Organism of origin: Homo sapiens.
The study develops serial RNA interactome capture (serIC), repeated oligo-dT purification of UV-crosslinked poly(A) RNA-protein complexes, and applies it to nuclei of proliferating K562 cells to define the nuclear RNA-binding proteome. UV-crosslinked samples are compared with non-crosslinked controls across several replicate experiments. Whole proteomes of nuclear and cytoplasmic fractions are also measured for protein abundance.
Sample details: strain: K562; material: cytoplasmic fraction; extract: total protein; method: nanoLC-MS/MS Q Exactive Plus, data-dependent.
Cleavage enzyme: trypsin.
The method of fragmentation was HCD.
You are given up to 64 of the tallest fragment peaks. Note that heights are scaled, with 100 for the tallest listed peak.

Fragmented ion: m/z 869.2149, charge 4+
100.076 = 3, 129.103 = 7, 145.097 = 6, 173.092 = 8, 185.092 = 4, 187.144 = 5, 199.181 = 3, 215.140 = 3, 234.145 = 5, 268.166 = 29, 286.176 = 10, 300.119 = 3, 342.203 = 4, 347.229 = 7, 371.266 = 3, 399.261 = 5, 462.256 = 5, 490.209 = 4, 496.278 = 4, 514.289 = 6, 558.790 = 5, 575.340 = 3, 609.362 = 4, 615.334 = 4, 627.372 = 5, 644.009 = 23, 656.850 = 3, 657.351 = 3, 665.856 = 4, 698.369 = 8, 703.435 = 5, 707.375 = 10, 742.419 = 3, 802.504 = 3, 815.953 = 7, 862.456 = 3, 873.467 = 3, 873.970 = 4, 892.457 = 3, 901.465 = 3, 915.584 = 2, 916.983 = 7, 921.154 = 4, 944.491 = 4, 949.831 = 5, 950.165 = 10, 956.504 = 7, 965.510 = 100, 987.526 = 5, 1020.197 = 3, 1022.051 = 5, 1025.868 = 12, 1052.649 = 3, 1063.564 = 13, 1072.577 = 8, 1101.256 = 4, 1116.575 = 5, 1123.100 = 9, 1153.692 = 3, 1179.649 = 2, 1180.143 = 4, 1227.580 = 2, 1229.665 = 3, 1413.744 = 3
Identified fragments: y2 at 234.145 | y3 at 347.229 | y4 at 462.256 | y5 at 575.340 | y6 at 703.435 | y7 at 802.504 | y8 at 915.584 | y9 at 1052.649 | y10 at 1153.692 | y13^2+ at 742.419 | y14^2+ at 815.953 | y15^2+ at 873.467 | y16^2+ at 916.983 | y17^2+ at 965.510 | y17^3+ at 644.009 | y18^2+ at 1022.051 | y19^2+ at 1072.577 | y20^2+ at 1123.100 | y21^2+ at 1179.649 | y25^3+ at 949.831 | y26^3+ at 987.526 | y27^3+ at 1025.868 | y28^3+ at 1063.564 | y29^3+ at 1101.256 | b2 at 173.092 | b3 at 286.176 | b4 at 399.261 | b5 at 514.289 | b6 at 627.372 | b10 at 1116.575 | b10^2+ at 558.790 | b11 at 1229.665 | b11^2+ at 615.334 | b12^2+ at 665.856 | y1-H2O at 129.103 | y17-H2O^2+ at 956.504 | b3-H2O at 268.166 | b5-H2O at 496.278 | b6-H2O at 609.362 | b12-H2O^2+ at 656.850 | b13-H2O at 1413.744 | b13-H2O^2+ at 707.375 | a2 at 145.097 | a4 at 371.266 | internal PS at 185.092 | internal TI-CO at 187.144 | internal TI at 215.140 | internal PSD at 300.119 | internal ILD at 342.203 | internal SC[+57.0215]NK at 490.209 | b12-H2O^2+ iso1 at 657.351 | y15^2+ iso1 at 873.970 | y25^3+ iso1 at 950.165 | y21^2+ iso1 at 1180.143
Suggested sequence: ATILDLSC[+57.0215]NKLTTLPSDFC[+57.0215]GLTHLVKLDLSK (0.99)
Formula: C153H257N39O48S2 | Source protein: Leucine-rich repeat-containing protein 59 (LRRC59, Q96AG4) | Organism: Homo sapiens | Residues whose order the peaks leave open: A1-T2, S7-K10, C19-L21, S30-K31